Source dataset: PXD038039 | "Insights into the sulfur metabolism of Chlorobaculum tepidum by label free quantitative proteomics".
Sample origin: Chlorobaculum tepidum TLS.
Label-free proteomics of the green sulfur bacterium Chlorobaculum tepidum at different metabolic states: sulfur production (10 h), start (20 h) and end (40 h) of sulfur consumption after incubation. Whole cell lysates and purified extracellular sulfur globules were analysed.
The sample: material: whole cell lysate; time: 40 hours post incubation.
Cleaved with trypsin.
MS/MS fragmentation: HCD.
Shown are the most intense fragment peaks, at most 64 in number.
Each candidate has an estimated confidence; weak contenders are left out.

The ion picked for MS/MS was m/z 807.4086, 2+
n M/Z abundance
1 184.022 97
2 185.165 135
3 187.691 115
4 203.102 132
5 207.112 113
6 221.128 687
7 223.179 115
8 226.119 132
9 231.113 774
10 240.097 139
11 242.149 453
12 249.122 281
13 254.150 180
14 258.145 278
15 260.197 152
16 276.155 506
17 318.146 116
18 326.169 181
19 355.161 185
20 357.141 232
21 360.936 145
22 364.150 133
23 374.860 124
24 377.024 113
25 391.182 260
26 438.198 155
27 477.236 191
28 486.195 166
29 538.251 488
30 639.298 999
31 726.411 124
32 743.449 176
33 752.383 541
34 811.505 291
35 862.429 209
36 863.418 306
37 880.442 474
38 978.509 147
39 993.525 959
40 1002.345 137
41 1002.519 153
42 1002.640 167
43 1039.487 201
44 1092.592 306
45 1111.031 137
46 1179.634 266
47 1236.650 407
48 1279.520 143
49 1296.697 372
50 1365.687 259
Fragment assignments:
  639.30 y5
  993.53 y8
  231.11 b2-H2O
  221.13 a2
  752.38 y6
  276.16 y2
  538.25 y4
  880.44 y7
  242.15 internal IQ
  1236.65 y11
  863.42 y7-NH3
  1092.59 y9
  249.12 b2
  258.15 y2-H2O
  1179.63 y10
  391.18 y3
  1365.69 y12
  862.43 b8
  477.24 internal ITFD
  364.15 internal TFD
Proposed peptide: FTEGSVIQITFDEK - 99%
Molecular formula: C73H112N16O25 | Mass error: +2.6 ppm | Matched intensity: 65% | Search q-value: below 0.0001 | Source protein: ATP-dependent Clp protease, ATP-binding subunit ClpC (clpC, Q8KFX9) | Location: 812-825 | Order not fixed by the main ion series: F1-T2, E13-K14